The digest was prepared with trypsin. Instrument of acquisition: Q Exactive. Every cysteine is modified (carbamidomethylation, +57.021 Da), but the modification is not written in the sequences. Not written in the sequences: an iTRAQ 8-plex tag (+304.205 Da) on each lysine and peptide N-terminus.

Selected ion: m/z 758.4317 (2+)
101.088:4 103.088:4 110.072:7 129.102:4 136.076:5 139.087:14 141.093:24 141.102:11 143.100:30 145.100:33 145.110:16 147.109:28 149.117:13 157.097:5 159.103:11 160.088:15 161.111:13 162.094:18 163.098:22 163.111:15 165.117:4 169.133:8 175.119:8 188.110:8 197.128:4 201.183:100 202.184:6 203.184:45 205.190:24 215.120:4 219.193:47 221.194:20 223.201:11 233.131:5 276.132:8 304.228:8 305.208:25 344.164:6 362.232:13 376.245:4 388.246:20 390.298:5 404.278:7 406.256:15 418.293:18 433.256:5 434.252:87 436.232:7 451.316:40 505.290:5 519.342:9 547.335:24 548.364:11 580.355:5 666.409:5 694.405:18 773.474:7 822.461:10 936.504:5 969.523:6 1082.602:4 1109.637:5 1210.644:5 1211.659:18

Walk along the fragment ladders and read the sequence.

From precursor m/z 758.4317 and charge 2+, the neutral mass comes to 1514.849 Da.

y series read C-terminus first; origin at water plus a proton (19.018):
y1 451.316: +432.298 = K(+304.21)
y2 580.355: +129.039 = E
y 969.523: +389.168 = a stretch of undetermined residues
y 1082.602: +113.079 = L/I
How far from the last y ion to MH+? 433.25 = E with the terminal +304.21

b ions, from the N-terminus, starting at a proton (1.007):
b1 434.252: +433.245 = E with the terminal +304.21
b2 547.335: +113.083 = L/I
b3 694.405: +147.070 = F
b4 822.461: +128.056 = Q
b5 936.504: +114.043 = N
From the last b ion to the whole peptide (MH+, less water): 561.34 = possibly E + K(+304.21)

The spectrum matches EIFQNEK, whose calculated mass is 1514.855 Da. Telling L from I takes more than these masses.

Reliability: almost certain
Peak annotations:
305.208	intact tag
406.256	a1
434.252	b1
451.316	y1
519.342	a2
547.335	b2
580.355	y2
666.409	a3
694.405	b3
822.461	b4
936.504	b5
969.523	y5
1082.602	y6